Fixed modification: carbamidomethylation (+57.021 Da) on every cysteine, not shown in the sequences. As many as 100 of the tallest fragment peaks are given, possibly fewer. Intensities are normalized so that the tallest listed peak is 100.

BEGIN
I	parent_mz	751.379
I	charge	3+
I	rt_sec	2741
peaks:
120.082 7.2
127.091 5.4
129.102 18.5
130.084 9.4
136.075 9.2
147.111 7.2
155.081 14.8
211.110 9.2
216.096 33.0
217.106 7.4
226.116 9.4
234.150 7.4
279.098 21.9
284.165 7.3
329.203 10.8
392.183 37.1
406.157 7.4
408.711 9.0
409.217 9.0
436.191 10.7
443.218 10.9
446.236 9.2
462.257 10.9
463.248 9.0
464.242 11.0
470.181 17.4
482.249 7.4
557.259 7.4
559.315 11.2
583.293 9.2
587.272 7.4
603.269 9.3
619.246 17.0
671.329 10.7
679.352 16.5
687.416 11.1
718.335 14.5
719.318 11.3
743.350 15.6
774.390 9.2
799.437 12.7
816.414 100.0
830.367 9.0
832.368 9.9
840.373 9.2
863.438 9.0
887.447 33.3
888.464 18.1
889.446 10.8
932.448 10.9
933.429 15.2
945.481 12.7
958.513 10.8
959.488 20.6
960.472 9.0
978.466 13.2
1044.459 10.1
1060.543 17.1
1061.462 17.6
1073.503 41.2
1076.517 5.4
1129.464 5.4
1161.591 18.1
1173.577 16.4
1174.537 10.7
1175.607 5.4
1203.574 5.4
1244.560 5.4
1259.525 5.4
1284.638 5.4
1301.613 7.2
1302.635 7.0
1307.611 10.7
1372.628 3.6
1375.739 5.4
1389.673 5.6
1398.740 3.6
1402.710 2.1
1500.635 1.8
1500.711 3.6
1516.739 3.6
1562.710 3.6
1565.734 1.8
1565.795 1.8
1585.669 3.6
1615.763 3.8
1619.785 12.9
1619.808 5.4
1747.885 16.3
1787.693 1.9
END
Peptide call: YDLLKTEDLTDEEKLNNAK, 0.99
Elemental formula: C97H158N24O37; Calculated mass: 2251.1220 Da; Matched intensity: 26%; Backbone bonds with an ion: 13 of 18; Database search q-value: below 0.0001; Neutral mass: 2251.115 Da
Fragment annotation: 392.183 -> b3+ | 279.098 -> b2+ | 129.102 -> y1-H2O+ | 1161.591 -> y10+ | 1060.543 -> y9+ | 1747.885 -> y15+ | 978.466 -> b8+ | 1619.785 -> y14+ | 799.437 -> y7-NH3+ | 559.315 -> y5+ | 687.416 -> y6+ | 464.242 -> y8-H2O++ | 1307.611 -> b11+ | 130.084 -> y1-NH3+ | 446.236 -> y4+ | 136.075 -> Y immonium | 960.472 -> b8-H2O+ | 863.438 -> b7+ | 147.111 -> y1+ | 1389.673 -> y12+ | 1500.711 -> y13-H2O+ | 1565.734 -> b13+

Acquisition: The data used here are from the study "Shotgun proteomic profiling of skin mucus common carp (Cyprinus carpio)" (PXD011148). The sample was obtained from Cyprinus carpio. The study examines how common carp skin mucus proteins change after exposure to the ciliate parasite Ichthyophthirius multifiliis. Fish were exposed by cohabitation with naturally infected gourami, and their skin mucus was sampled at 1 and 9 days post-exposure, alongside non-exposed controls (3 fish per group). Recorded for this sample: material: skin mucus; treatment: non-exposed control; group: non-exposed control. Enzyme used for proteolysis: trypsin. What were the spectra measured on? TripleTOF 5600.